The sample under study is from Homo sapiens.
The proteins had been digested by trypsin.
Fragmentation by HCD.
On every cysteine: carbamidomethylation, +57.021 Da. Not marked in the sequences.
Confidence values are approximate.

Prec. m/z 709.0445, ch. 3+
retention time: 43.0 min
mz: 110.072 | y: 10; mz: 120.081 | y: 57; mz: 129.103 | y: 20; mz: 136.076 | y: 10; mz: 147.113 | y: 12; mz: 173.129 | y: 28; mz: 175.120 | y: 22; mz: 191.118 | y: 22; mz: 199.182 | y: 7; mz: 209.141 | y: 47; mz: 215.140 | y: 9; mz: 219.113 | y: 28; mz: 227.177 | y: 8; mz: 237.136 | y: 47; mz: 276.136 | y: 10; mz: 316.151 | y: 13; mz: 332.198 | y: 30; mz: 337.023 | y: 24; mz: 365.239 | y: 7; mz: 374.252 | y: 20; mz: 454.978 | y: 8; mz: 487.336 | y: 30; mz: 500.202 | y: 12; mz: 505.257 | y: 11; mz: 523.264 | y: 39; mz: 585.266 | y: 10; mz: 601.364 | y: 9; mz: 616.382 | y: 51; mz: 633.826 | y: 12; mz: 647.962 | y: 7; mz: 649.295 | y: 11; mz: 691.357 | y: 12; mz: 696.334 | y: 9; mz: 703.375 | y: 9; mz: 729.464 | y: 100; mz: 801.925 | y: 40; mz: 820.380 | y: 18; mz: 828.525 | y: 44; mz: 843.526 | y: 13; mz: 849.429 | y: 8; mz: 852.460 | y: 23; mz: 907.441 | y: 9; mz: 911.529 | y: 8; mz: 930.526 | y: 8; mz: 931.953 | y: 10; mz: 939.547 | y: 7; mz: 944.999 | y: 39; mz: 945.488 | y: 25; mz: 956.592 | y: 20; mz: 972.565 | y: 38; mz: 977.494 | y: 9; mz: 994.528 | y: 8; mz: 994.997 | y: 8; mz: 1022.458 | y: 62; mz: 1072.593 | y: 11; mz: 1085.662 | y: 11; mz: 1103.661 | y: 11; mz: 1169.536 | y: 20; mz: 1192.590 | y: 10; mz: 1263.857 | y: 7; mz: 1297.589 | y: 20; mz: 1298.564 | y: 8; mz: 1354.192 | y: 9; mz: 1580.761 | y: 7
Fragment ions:
147.113 y1 +K
374.252 y3 +AR
487.336 y4 +I
616.382 y5 +E
729.464 y6 +L
365.239 y6^2
828.525 y7 +V
956.592 y8 +Q
1103.661 y9 +F
801.925 y14^2
852.460 y15^2 +T
944.999 y17^2 +GQ
994.528 y18^2 +V
237.136 b2 +HV
523.264 b5 +GQT
691.357 b7 +PA
907.441 b9 +ES
1022.458 b10 +D
1169.536 b11 +F
585.266 b11^2
1297.589 b12 +Q
649.295 b12^2
129.103 y1-H2O
1085.662 y9-H2O
505.257 b5-H2O
209.141 a2
703.375 parent-NH3^3
276.136 internal FQ
500.202 internal PAESD
110.072 imm. H
120.081 imm. F
Candidate sequences:
1. HVGQTPAESDFQVLEIARK | 99%
Modifications: none
Chemical formula: C93H149N27O30
Calculated mass: 2124.0964 Da
Precursor error: +7.2 ppm
Share of listed intensity explained: 65%
Species: Homo sapiens